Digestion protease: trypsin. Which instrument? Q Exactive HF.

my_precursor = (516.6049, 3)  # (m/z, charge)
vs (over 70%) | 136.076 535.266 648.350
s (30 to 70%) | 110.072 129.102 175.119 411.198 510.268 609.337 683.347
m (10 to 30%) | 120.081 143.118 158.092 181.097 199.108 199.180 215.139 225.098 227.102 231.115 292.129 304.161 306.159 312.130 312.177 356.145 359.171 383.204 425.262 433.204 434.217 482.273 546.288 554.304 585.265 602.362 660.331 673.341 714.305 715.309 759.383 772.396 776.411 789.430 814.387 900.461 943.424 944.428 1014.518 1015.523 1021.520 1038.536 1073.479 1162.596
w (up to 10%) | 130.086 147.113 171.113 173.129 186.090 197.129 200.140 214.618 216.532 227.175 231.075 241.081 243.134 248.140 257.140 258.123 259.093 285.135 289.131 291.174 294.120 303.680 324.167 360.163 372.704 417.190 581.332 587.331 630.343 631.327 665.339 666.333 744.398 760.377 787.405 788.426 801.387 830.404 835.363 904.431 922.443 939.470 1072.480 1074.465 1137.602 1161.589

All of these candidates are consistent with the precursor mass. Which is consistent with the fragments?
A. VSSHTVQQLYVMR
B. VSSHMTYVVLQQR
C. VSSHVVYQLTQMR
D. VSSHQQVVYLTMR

C, namely VSSHVVYQLTQMR.

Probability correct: 0.99
Interpreted peaks:
y1: 175.119
y2: 306.159
y3: 434.217
y4: 535.266
y5: 648.350
y6: 776.411
y7: 939.470
y8: 1038.536
y9: 1137.602
b4: 411.198
b5: 510.268
b6: 609.337
b7: 772.396
b8: 900.461
y1-NH3: 158.092
y2-NH3: 289.131
y3-NH3: 417.190
y5-H2O: 630.343
y5-NH3: 631.327
y6-NH3: 759.383
y7-NH3: 922.443
y8-NH3: 1021.520
a4: 383.204
a5: 482.273
a7: 744.398
int(LT-H2O): 197.129
int(LT): 215.139
int(SH): 225.098
int(YQ): 292.129
int(SSH-H2O): 294.120
int(SSH): 312.130
int(SHV): 324.167
imm. H: 110.072
imm. Y: 136.076
Further peaks fit a co-eluting peptide: QFTPEEMEELHR (3+), giving y2 312.177, y3 425.262, y4 554.304, y5 683.347, y6 814.387, y7 943.424